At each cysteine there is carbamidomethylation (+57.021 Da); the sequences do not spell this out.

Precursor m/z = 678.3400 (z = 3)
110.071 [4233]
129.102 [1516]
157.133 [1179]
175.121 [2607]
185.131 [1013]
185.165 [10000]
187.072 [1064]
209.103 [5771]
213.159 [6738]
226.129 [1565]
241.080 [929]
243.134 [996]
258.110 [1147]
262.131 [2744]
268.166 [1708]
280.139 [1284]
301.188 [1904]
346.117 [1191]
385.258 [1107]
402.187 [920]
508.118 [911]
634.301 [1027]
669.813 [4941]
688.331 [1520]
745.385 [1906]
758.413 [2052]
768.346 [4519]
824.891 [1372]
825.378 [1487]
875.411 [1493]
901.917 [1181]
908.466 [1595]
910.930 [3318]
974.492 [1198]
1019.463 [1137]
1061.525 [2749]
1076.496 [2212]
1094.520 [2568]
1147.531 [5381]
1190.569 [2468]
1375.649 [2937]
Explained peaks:
ion	m/z
y3	301.188
y7	758.413
y9	974.492
y10	1061.525
y11	1190.569
y13	1375.649
y13++	688.331
y14++	768.346
y15++	824.891
y16++	875.411
y17++	910.930
b2	213.159
y1-H2O	129.102
y17-H2O++	901.917
a2	185.165
internal LA-CO	157.133
internal LA	185.131
internal QE	258.110
internal CGQ	346.117
Best candidate: VLATLCGQESTDTERAPGK, almost certain, 99%
PTMs: only the fixed ones
Formula: C83H141N25O32S
Theoretical neutral mass: 2031.9895 Da
Mass error: +4.3 ppm
Explained intensity: 51%
Bond coverage: 10 of 18
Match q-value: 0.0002
Source protein: Mannan-binding lectin serine protease 2 (MASP2, O00187)
Position in protein: 85-103

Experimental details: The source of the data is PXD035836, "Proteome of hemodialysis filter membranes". Source organism: Homo sapiens. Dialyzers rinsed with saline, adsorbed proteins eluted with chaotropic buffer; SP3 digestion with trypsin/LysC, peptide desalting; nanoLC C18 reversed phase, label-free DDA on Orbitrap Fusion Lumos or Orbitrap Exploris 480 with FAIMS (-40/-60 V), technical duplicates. Sample details: material: hemodialysis membrane eluate; clinical group: end stage renal disease; treatment: hemodialysis; extract: chaotropic buffer elution; time: day 5; method: Orbitrap Exploris 480 with FAIMS. Peptides were generated by digestion with trypsin. Spectra were acquired by HCD fragmentation.